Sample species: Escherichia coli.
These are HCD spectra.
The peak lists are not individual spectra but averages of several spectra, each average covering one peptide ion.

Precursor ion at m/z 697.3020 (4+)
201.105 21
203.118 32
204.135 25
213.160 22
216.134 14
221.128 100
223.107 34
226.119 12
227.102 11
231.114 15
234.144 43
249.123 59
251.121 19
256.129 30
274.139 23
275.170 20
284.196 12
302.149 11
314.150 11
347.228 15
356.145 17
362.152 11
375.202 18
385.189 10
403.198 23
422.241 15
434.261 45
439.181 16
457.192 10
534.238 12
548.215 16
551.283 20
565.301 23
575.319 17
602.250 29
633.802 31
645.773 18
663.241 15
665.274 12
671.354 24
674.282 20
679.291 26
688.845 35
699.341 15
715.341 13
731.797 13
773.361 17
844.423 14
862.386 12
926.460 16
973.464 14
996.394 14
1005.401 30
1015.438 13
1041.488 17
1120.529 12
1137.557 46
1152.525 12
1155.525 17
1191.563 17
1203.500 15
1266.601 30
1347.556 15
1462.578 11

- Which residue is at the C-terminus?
  Lysine, K.

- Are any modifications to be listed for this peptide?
  Yes, modified as follows: deamidation on N13, oxidation on M17 and carbamidomethylation on C19.

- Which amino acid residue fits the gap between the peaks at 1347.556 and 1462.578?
  A residue mass of 115.027, that of asparagine (N) with deamidation, matches the observed gap of 115.022.

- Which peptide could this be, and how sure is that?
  {"TATFMPKPMFGDN[+0.9840]GSGM[+15.9949]HC[+57.0215]HMSLSK": "90%", "TATFMPKPMFGDN[+0.9840]GSGMHC[+57.0215]HM[+15.9949]SLSK": "5%"}

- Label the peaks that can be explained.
  y2-H2O (216.134) | y2 (234.144) | b3-H2O (256.129) | b3 (274.139) | y3 (347.228) | b4-H2O (403.198) | y4 (434.261) | b5-H2O (534.238) | int PMFGD (548.215) | y5 (565.301) | y10++ (602.250) | y11++ (645.773) | int PMFGDN[+0.9840] (663.241) | y12-H2O++ (665.274) | y12++ (674.282) | y13++ (731.797) | y7 (862.386) | y18-H2O++ (996.394) | y18++ (1005.401) | b11-H2O (1191.563) | y10 (1203.500) | y12 (1347.556) | y13 (1462.578)